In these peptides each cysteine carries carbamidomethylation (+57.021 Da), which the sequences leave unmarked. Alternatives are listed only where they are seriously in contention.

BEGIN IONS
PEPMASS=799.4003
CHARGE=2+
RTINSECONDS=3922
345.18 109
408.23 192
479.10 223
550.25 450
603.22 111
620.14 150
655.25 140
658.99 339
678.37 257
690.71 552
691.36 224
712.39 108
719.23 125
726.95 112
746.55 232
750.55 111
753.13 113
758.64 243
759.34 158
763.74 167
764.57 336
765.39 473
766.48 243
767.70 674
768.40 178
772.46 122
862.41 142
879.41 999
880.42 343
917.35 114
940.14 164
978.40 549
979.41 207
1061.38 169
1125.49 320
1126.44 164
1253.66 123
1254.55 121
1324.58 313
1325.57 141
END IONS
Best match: CIAQM(+15.99)VNSQAANIR(+6.02)
Match confidence: firm
Theoretical neutral mass: 1596.7808 Da; Matched intensity: 57%; Cleavages seen: 10 of 13; Order not fixed by the main ion series: C1-I2, N12-R14
Peak assignments:
b3	345.18
y3	408.23
y4	479.10
y5	550.25
b5-NH3	603.22
b5	620.14
y6	678.37
b6	719.23
y7	765.39
y7 isotope	766.48
y8-NH3	862.41
y8	879.41
y8 isotope	880.42
y9	978.40
y9 isotope	979.41
y10	1125.49
y10 isotope	1126.44
y11	1253.66
y11 isotope	1254.55
y12	1324.58
y12 isotope	1325.57

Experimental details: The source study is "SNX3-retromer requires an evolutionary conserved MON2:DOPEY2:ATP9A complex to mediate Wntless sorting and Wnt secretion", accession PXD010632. Source organism: Homo sapiens. Conditions of this sample: strain: RPE-1; material: cell lysate; extract: GFP nanotrap immunoprecipitation; silac channels: GFP (light), GFP-SNX3 (medium), GFP-SNX12 (heavy). The digestion used trypsin. Recorded with CID fragmentation (instrument: LTQ Orbitrap Velos). Fragment masses are of low resolution, good to about 0.5 m/z.